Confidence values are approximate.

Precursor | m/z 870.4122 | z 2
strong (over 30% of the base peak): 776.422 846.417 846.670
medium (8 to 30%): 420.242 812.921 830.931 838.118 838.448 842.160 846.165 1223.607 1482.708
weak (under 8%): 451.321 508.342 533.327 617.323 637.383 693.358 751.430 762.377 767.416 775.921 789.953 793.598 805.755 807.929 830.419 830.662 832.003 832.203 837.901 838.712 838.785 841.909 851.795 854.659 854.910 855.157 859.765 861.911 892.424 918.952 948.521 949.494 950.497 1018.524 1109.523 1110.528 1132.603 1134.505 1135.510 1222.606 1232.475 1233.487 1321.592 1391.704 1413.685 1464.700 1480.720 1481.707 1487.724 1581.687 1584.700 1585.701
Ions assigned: 451.321 -> y1 +K[TMTpro], 508.342 -> y2 +G, 637.383 -> y3 +E, 751.430 -> y4 +N, 420.242 -> b1 +[TMTpro]-D, 533.327 -> b2 +I, 693.358 -> b3 +C[Carbamidomethyl], 1232.475 -> b7, 949.494 -> y6-H3PO4, 1109.523 -> y7-H3PO4, 1222.606 -> y8-H3PO4, 762.377 -> b4-H3PO4, 1134.505 -> b7-H3PO4
Top hit: [TMTpro]-DIC[Carbamidomethyl]S[Phospho]ENEGK[TMTpro]
Chance of being right: 0.90
Other contenders: none found
Mods: a TMTpro tag on the N-terminus, carbamidomethylation on C3, phosphorylation on S4 and a TMTpro tag on K9
Formula: C56[13C]14H117N14[15N]4O28PS
Theoretical neutral mass: 1738.8094 Da
Matched intensity: 11%
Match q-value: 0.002
Organism: Plasmodium falciparum

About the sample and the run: This one is from Plasmodium falciparum 3D7. Recorded for this sample: strain: 3D7; material: schizonts; treatment: compound 2 for 2 h then washout for 15 min; extract: phosphopeptides (SMOAC TiO2 and Fe-NTA), high pH reversed-phase fraction; tmt mix: PKG-GFP control, pkg T695A and pkg T695E lines (rapamycin treated), 3 biological x 2 technical replicates; fraction: 4. The digesting enzyme was trypsin. Run on Orbitrap Eclipse, fragmented with CID.